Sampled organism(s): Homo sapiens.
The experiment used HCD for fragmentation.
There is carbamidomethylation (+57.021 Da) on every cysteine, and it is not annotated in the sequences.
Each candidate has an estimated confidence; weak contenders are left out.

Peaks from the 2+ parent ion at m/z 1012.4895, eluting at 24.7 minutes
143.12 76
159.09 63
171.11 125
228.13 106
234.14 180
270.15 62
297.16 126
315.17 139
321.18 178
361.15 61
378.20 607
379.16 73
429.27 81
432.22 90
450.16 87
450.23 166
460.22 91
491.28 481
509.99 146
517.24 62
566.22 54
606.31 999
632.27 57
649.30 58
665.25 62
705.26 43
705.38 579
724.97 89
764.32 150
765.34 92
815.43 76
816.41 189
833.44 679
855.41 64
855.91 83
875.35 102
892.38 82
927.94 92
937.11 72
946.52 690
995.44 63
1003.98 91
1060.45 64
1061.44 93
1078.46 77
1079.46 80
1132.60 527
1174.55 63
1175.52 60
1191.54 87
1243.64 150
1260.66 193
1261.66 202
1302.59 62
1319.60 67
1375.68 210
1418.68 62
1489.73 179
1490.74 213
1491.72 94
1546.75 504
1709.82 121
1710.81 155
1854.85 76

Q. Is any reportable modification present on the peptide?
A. No modification to report.

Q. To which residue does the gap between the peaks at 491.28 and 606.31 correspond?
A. The gap amounts to 115.03; the matching residue is aspartate (D) at residue mass 115.03.

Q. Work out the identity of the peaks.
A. 143.12 a2, 159.09 immonium W, 171.11 b2, 228.13 b3, 234.14 y2, 297.16 b4-18, 315.17 b4, 321.18 y3, 378.20 y4, 379.16 internal AGSY, 450.16 internal YGND, 460.22 b5-18, 491.28 y5, 517.24 b6-18, 606.31 y6, 632.27 b7-17, 649.30 b7, 705.38 y7, 764.32 b8, 815.43 y8-18, 816.41 y8-17, 833.44 y8, 855.41 y15(2+), 855.91 y15(2+) isotope, 875.35 b9-17, 892.38 b9, 946.52 y9, 1003.98 p-17(2+), 1060.45 b10-18, 1061.44 b10-17, 1078.46 b10, 1079.46 b10 isotope, 1132.60 y10, 1191.54 b11, 1243.64 y11-17, 1260.66 y11, 1261.66 y11 isotope, 1319.60 b12, 1375.68 y12, 1418.68 b13, 1489.73 y13, 1546.75 y14, 1709.82 y15, 1710.81 y15 isotope

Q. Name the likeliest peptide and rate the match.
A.
1) VAGSYGNDQWLQVDLGSSK - 99%

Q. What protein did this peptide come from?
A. Lactadherin (MFGE8, Q08431), residues 279 to 297.